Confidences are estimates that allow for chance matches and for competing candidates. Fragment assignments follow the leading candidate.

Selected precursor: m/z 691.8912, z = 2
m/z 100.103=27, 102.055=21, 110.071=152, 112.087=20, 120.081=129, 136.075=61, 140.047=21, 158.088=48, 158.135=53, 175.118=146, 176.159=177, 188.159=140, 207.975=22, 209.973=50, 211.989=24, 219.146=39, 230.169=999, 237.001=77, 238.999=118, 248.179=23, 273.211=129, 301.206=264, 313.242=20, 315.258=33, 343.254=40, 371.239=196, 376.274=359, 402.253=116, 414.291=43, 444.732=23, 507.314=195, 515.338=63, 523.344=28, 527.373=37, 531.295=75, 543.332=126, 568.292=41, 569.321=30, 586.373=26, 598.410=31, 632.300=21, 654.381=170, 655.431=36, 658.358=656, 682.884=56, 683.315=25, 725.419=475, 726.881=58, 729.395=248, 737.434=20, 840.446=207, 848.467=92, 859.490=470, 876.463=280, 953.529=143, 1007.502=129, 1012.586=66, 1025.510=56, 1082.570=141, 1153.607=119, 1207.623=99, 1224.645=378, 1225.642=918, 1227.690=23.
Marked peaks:
  102.055 imm(E)
  120.081 imm(F)
  230.169 cleaved tag
  273.211 a1
  301.206 b1
  376.274 y1
  402.253 a2
  507.314 y2
  515.338 a3
  543.332 b3
  654.381 y3
  658.358 b4
  682.884 prec-H2O++
  725.419 y4
  729.395 b5
  840.446 y5
  848.467 a6
  876.463 b6
  953.529 y6
  1007.502 b7
  1082.570 y7
Peptide: [+229.1629]-AEIDAFMK[+229.1629], probability 0.99
Modified residues: a TMT 6/10/11-plex tag on the N-terminus and a TMT 6/10/11-plex tag on K8
Formula: C57[13C]8H105N11[15N]2O17S
Calculated monoisotopic mass: 1381.7681 Da
Bonds covered: 7 of 7
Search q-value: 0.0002
Protein match: Endothelin-converting enzyme 1 (NEMVEDRAFT_v1g208887, A7S9L3)
Organism: Nematostella vectensis
Residues whose order the peaks leave open: none

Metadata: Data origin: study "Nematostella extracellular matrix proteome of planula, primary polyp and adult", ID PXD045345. Organism of origin: Nematostella vectensis. Mesoglea decellularized with N-lauryl-sarcosinate and water washes; proteins solubilized in 1 M DTT at 90 °C, TCA precipitated, SP3 trypsin digestion, TMT10plex labelling pooled as TMT9plex, offline high pH RP fractionation, LC-MS/MS on Q Exactive. Sample conditions: material: decellularized mesoglea (extracellular matrix). Digestion protease: trypsin. For these measurements the instrument was Q Exactive.